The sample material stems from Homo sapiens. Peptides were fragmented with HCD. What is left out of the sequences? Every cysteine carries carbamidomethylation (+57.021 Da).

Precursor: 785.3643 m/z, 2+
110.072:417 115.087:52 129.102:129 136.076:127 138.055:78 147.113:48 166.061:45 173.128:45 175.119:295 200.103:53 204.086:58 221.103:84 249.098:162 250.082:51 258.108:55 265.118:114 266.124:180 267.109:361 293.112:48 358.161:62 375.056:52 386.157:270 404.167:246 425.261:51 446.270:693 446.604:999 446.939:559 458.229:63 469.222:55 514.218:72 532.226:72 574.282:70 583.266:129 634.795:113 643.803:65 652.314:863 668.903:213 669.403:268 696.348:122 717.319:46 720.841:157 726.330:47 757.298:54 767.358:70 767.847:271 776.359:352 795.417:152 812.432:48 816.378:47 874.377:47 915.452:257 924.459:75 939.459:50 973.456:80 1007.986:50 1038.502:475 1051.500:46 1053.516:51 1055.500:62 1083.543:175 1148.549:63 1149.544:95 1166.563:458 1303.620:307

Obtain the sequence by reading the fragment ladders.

At charge 2+, a precursor m/z of 785.3643 gives a neutral mass of 1568.714 Da.

y series | from C-terminus | start H2O + H+ (19.018):
y1 175.119: +156.101 = R
y3 469.222: +294.103 = a gap, perhaps F + M(+15.99), or M + Y
y4 583.266: +114.044 = N
y5 696.348: +113.082 = L/I
y6 795.417: +99.069 = V
y7 924.459: +129.042 = E
y8 1038.502: +114.043 = N
y9 1166.563: +128.061 = Q
y10 1303.620: +137.057 = H
Subtract the last y ion from the whole peptide (MH+): 266.10 = a gap, perhaps E + H

The b ions, taken from the N-terminus, build up from a proton (1.007):
b2 267.109: +266.102 = a gap, perhaps E + H
b3 404.167: +137.058 = H
b4 532.226: +128.059 = Q
b? 874.377: +342.151 = a gap (residues unknown)

Sequence with mass gaps: (266.102 Da)HQNEVLN(294.103 Da)R. Read L as L or I.

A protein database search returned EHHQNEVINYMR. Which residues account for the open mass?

266.102 = EH (calculated 266.102)
294.103 = YM (calculated 294.104)
Calculated mass 1568.715 Da; observed 1568.714 Da.

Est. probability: 0.99
Annotation: 110.072: Imm-H, 136.076: Imm-Y, 175.119: y1, 249.098: b2-H2O, 266.124: HQ internal, 267.109: b2, 386.157: b3-H2O, 404.167: b3, 469.222: y3, 514.218: b4-H2O, 532.226: b4, 583.266: y4, 643.803: y10-NH3^2, 652.314: y10^2, 696.348: y5, 720.841: y11^2, 757.298: b6-H2O, 776.359: precursor-H2O^2, 795.417: y6, 874.377: b7, 924.459: y7, 1038.502: y8, 1148.549: y9-H2O, 1149.544: y9-NH3, 1166.563: y9, 1303.620: y10